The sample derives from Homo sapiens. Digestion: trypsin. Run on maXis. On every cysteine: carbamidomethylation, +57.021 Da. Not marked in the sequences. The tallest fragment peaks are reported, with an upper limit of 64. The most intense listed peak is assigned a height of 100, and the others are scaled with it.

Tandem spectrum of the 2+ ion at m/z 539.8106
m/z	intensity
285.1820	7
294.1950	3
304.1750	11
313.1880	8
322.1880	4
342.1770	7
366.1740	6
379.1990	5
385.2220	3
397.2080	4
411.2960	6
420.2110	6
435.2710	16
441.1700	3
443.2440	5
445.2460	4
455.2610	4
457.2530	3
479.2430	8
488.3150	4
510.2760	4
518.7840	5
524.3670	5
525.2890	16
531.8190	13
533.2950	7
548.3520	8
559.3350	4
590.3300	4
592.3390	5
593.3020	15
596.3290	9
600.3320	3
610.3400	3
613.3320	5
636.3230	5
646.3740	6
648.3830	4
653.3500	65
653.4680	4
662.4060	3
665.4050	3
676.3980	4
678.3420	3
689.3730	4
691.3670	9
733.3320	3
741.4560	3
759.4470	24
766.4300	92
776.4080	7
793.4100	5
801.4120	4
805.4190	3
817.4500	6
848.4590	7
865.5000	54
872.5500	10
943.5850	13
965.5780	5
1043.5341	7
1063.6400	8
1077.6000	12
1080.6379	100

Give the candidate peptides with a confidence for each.
NVVLGAHNVR, 0.99

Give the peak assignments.
525.29  y(4)
596.33  y(5)
653.35  y(6)
766.43  y(7)
865.50  y(8)
313.19  b(3)
805.42  b(8)
636.32  y(6)-NH3
848.46  y(8)-NH3

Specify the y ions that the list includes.
y4, y5, y6, y7 and y8.

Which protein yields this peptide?
Myeloblastin (PRTN3, P24158), residues 82 to 91.